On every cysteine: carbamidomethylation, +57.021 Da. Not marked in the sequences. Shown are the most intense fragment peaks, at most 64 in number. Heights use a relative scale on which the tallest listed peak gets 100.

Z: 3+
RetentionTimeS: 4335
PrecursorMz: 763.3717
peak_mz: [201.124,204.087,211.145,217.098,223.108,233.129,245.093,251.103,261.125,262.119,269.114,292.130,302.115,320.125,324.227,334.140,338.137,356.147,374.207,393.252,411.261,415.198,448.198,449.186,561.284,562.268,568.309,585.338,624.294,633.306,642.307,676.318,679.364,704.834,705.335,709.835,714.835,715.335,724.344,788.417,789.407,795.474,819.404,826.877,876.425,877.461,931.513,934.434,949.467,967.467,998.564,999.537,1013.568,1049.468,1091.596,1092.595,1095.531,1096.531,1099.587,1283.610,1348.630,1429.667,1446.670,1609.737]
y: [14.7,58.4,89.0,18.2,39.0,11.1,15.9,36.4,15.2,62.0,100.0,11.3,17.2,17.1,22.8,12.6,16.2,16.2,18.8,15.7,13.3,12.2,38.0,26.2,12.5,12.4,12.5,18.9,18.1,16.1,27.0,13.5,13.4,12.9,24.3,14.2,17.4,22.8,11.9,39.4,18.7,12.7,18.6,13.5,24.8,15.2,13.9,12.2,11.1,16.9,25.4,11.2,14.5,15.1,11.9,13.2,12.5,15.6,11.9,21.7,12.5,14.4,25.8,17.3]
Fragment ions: 269.114 y2 +SY, 356.147 y3 +S, 679.364 y6 +PLL, 262.119 b2 +FN, 448.198 b3 +W, 561.284 b4 +L, 676.318 b5 +D, 967.467 b7 +KY, 1095.531 b8 +Q, 1283.610 b10 +TS, 642.307 b10^2+, 1446.670 b11 +Y, 1609.737 b12 +Y, 251.103 y2-H2O, 338.137 y3-H2O, 245.093 b2-NH3, 949.467 b7-H2O, 633.306 b10-H2O^2+, 714.835 b11-H2O^2+, 324.227 int. PLL, 374.207 int. YPL, 411.261 int. PLLS, 415.198 int. WLD, 715.335 b11-H2O^2+ iso1, 1096.531 b8 iso1
Best match: FNWLDKYQTSYYPLLSSY, probability 99%
Monoisotopic mass: 2287.0837 Da
Mass error: +4.2 ppm
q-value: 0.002
Precursor neutral mass: 2287.093 Da
Order not shown by the fragments: F1-N2, K6-Y7, T9-S10, P13-L15, S17-Y18

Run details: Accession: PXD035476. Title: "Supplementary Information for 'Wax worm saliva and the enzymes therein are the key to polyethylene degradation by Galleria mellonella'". Sample species: Galleria mellonella. Recorded for this sample: material: saliva; time: larva; medium: beeswax. The digesting enzyme was trypsin. The peptides were measured on Q Exactive HF.